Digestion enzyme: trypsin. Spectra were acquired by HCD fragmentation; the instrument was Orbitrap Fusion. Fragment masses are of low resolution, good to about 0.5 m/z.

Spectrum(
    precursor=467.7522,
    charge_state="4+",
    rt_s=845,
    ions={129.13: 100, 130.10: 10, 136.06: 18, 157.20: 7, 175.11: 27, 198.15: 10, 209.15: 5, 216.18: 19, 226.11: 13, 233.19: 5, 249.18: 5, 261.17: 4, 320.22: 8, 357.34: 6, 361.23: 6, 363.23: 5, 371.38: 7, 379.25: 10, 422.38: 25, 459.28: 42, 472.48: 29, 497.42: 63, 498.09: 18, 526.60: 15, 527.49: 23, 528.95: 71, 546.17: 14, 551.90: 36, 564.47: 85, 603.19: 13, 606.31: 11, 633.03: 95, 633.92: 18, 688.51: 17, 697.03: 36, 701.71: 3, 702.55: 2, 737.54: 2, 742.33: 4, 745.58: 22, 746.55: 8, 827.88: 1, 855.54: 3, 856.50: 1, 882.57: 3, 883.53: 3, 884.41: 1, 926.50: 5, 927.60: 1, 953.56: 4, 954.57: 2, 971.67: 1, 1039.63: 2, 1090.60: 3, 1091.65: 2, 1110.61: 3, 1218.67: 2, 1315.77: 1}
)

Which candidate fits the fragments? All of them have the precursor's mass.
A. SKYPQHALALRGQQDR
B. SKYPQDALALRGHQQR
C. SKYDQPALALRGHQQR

A fits best. Matched b and y ions per candidate: 17 for A, 11 for B and 9 for C.

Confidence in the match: confident
Assignments: 136.06 [imm(Y)], 157.20 [y1-H2O], 175.11 [y1], 198.15 [b2-H2O], 216.18 [b2], 361.23 [b3-H2O], 379.25 [b3], 422.38 [y11³⁺], 459.28 [b4-NH3 or y12-H2O³⁺], 472.48 [y8²⁺], 497.42 [y13³⁺], 528.95 [y9²⁺], 546.17 [y4], 551.90 [y14³⁺], 564.47 [y10²⁺], 603.19 [y5], 633.03 [y11²⁺], 697.03 [y12²⁺], 742.33 [y6-NH3], 745.58 [y13²⁺], 855.54 [y7-NH3], 856.50 [y7-NH3 isotope], 926.50 [y8-NH3], 927.60 [y8-NH3 isotope], 1039.63 [y9-NH3], 1110.61 [y10-NH3]